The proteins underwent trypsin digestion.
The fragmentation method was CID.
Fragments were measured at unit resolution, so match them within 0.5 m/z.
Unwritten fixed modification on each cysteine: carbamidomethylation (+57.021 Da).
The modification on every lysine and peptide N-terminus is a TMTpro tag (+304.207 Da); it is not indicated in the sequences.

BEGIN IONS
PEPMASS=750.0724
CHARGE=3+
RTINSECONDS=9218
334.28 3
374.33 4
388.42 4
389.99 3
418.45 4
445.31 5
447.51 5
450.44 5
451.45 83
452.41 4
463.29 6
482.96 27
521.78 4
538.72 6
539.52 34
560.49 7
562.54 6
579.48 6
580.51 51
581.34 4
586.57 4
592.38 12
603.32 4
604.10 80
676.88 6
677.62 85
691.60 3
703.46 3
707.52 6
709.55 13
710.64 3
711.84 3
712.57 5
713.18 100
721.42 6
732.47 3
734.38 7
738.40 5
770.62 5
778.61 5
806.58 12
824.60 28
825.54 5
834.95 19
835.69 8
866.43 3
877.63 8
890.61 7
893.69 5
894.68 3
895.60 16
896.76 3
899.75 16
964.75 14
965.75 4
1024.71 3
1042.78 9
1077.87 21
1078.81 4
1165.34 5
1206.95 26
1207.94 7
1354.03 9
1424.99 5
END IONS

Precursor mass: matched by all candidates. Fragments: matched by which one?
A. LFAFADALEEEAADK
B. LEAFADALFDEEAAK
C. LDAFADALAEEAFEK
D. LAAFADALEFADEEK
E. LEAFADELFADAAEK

The peptide is LAAFADALEFADEEK (D). The number of matched b and y ions is 3 for A, 2 for B, 4 for C, 18 for D and 3 for E.

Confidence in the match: 99%
Fragment ions: 713.18 = b11^2+, 677.62 = b10^2+, 451.45 = y1, 604.10 = b9^2+, 580.51 = y2, 539.52 = b8^2+, 824.60 = y4, 482.96 = b7^2+, 1206.95 = b9, 1077.87 = b8, 834.95 = b13^2+, 899.75 = b14^2+, 895.60 = y5, 964.75 = b7, 709.55 = y3, 806.58 = y4-H2O, 1042.78 = y6, 1354.03 = b10, 877.63 = y5-H2O, 1207.94 = b9 M+1, 560.49 = b3, 890.61 = b14-H2O^2+, 707.52 = b4, 562.54 = y2-H2O, 770.62 = b12^2+, 893.69 = b6, 1424.99 = b11, 825.54 = y4 M+1, 778.61 = b5, 581.34 = y2 M+1, 1078.81 = b8 M+1, 586.57 = y7^2+, 452.41 = y1 M+1, 418.45 = b1, 965.75 = b7 M+1, 691.60 = y3-H2O, 1024.71 = y6-H2O, 710.64 = y3 M+1, 896.76 = y5 M+1, 894.68 = b6 M+1